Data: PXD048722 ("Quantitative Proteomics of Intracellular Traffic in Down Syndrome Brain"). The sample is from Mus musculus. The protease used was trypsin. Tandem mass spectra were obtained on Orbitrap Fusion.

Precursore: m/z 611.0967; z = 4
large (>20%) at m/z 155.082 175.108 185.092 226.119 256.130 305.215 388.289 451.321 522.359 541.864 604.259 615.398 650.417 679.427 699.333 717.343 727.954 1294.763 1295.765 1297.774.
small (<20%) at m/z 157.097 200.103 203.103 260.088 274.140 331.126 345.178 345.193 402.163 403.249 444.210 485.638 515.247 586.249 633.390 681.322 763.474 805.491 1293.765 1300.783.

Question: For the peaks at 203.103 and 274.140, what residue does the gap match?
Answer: The residue matching the gap of 71.037 is alanine (A), residue mass 71.037.

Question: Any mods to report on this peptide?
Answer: Yes (a TMTpro tag on K16 and a TMTpro tag on K19).

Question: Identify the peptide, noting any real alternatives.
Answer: TTAASGDLAQAPGAFK[+304.2071]QAK[+304.2071] - 99%

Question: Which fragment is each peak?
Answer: y1 +K[+304.2071] (451.321), y2 +A (522.359), y3 +Q (650.417), y4 2+ +K[+304.2071] (541.864), y5 2+ +F (615.398), y7 2+ +GA (679.427), y8 2+ +P (727.954), y8 3+ (485.638), y9 2+ +A (763.474), b2 +TT (203.103), b3 +A (274.140), b4 +A (345.178), b7 +SGD (604.259), b8 +L (717.343), y3-NH3 (633.390), b2-H2O (185.092), b3-H2O (256.130), b7-H2O (586.249), b8-H2O (699.333), a2 (175.108), PG internal (155.082), AQ internal (200.103), APG internal (226.119), SGD internal (260.088), ASGD internal (331.126), PGAFK[+304.2071] internal (805.491), whole tag (305.215)

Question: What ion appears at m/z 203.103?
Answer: The peak at m/z 203.103 comes from b2, that is, the first 2 residues (TT), charge 1+.

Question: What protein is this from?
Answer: Microtubule-associated protein 2 (Map2, P20357), residues 1511 to 1529.